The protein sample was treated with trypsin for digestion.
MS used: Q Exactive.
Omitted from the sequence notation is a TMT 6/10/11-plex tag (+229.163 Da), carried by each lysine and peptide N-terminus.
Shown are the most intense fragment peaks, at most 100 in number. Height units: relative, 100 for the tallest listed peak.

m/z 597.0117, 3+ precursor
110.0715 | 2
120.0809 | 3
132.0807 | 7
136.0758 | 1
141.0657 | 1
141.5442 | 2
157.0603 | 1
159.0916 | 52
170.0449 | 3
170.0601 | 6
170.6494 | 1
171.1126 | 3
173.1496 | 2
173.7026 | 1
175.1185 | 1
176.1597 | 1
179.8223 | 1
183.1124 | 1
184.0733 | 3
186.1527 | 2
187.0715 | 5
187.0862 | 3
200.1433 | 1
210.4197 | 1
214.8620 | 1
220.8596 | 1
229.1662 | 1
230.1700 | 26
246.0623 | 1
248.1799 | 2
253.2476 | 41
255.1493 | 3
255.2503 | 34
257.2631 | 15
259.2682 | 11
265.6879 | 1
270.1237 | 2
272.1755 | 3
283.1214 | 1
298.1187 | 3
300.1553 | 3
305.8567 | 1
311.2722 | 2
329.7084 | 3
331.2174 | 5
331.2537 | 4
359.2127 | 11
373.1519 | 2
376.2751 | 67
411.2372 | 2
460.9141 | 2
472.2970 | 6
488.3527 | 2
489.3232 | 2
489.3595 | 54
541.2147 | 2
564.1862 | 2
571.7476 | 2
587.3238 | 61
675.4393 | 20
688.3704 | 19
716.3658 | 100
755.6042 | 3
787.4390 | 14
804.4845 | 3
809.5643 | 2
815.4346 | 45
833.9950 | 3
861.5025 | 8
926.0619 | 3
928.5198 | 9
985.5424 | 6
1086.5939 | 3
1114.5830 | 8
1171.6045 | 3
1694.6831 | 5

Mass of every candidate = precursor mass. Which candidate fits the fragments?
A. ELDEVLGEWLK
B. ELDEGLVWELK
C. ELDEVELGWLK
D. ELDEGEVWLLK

A, peptide ELDEVLGEWLK. Per candidate, the matched b and y ions number 13 for A, 9 for B, 9 for C and 6 for D.

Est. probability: 99%
Peak annotations: W immonium = 159.0916, int(LG) = 171.1126, int(GE) = 187.0715, cleaved tag = 230.1700, int(LGE) = 300.1553, y3-17(2+) = 329.7084, a1 = 331.2174, b1 = 359.2127, int(GEW) = 373.1519, y1 = 376.2751, b2 = 472.2970, y2 = 489.3595, b3 = 587.3238, y3 = 675.4393, a4 = 688.3704, b4 = 716.3658, a5 = 787.4390, y4 = 804.4845, b5 = 815.4346, y5 = 861.5025, b6 = 928.5198, b7 = 985.5424, a8 = 1086.5939, b8 = 1114.5830